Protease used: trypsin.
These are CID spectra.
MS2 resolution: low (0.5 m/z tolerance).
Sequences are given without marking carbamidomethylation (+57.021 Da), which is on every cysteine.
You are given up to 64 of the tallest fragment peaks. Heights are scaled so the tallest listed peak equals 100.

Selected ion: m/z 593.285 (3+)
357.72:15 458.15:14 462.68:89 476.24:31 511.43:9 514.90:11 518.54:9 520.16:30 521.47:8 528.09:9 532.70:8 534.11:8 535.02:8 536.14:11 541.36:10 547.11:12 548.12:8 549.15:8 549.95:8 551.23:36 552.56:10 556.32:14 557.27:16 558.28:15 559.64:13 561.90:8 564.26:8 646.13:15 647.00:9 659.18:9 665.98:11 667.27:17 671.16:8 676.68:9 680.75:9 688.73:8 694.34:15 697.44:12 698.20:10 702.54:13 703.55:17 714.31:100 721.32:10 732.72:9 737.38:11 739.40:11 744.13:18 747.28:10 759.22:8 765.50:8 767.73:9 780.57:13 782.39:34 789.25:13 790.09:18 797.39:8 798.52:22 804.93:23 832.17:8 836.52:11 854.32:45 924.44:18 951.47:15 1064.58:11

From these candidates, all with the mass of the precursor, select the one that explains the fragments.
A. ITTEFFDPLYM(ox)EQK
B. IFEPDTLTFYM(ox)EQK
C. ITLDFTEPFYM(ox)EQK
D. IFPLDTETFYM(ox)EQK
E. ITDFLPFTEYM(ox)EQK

Best fit: A

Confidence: 99%
Fragment assignments: 462.68 = y7 2+ | 476.24 = b8 2+ | 520.16 = y8 2+ | 532.70 = b9 2+ | 551.23 = y4 | 564.26 = a5 | 667.27 = y10 2+ | 714.31 = y5 | 721.32 = b6-H2O | 739.40 = b6 | 782.39 = y12 2+ | 854.32 = b7 | 924.44 = y7 | 951.47 = b8 | 1064.58 = b9